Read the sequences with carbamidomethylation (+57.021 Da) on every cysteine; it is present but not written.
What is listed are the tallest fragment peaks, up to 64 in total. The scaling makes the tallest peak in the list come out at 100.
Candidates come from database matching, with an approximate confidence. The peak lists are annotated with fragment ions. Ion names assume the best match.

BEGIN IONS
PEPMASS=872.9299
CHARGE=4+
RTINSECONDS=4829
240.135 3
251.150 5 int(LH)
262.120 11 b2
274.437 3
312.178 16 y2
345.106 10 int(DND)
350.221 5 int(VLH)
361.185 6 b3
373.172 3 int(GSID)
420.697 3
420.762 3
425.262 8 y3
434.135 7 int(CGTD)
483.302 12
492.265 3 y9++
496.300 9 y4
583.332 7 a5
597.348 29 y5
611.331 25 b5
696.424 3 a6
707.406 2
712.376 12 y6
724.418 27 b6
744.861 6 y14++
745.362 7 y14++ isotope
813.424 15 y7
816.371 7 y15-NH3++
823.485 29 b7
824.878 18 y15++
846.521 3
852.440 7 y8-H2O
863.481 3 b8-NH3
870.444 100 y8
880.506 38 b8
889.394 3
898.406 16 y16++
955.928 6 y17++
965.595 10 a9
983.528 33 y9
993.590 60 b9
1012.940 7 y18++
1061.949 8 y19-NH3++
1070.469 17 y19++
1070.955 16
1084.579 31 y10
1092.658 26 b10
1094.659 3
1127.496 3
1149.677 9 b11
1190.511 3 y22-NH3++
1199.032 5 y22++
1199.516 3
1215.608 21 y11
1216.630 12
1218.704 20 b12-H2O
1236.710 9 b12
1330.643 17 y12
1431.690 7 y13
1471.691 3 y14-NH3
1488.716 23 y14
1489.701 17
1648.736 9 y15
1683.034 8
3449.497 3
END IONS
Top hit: FNVLHIVGLVGSIDNDFCGTDMTIGTDTALHR, confident
Molecular formula: C151H238N42O49S2
Error: +1.2 ppm
Intensity explained: 89%
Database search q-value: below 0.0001
Order taken from the database: F1-N2, L4-H5, H31-R32

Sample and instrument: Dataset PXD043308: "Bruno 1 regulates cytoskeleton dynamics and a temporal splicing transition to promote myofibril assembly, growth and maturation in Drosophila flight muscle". The sample was prepared from Drosophila melanogaster. The sample: material: flight muscle. Enzyme used for proteolysis: trypsin. Fragment spectra were generated by HCD and measured on Q Exactive HF.